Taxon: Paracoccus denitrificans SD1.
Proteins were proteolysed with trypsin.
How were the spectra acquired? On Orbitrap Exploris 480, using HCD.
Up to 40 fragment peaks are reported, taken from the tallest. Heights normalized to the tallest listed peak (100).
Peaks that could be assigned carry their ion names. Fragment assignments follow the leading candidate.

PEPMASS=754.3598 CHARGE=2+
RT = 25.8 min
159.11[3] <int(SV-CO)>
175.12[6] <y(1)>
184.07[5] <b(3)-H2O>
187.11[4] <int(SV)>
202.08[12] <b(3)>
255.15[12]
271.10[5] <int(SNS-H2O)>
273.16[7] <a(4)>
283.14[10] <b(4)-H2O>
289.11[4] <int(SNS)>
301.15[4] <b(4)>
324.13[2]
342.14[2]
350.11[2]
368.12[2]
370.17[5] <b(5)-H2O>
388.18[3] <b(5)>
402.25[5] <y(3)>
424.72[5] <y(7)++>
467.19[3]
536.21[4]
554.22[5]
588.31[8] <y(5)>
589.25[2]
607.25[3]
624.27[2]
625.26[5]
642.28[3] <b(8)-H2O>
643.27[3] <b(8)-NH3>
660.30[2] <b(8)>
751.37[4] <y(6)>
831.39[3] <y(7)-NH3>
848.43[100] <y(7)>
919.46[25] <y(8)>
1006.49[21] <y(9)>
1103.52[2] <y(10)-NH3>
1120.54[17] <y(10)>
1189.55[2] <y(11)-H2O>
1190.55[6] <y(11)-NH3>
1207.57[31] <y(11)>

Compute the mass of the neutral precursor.
1506.705 Da, i.e. (m/z − 1.00728) × 2.

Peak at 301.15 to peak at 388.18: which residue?
A difference of 87.03 is observed; it matches serine (S), residue mass 87.03.

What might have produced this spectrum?
GGSVSNSAPYGENIR (prob. 0.99)

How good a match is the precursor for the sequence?
Since the calculated m/z is 754.3604, the error works out to -0.8 ppm.

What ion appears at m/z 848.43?
The peak at m/z 848.43 is assigned to y(7), which represents the last 7 residues (PYGENIR), charge 1+.

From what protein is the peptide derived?
Ribulose-phosphate 3-epimerase (rpe, A1B565), residues 219 to 233.

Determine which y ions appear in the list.
y1, y3, y5, y6, y7, y8, y9, y10 and y11.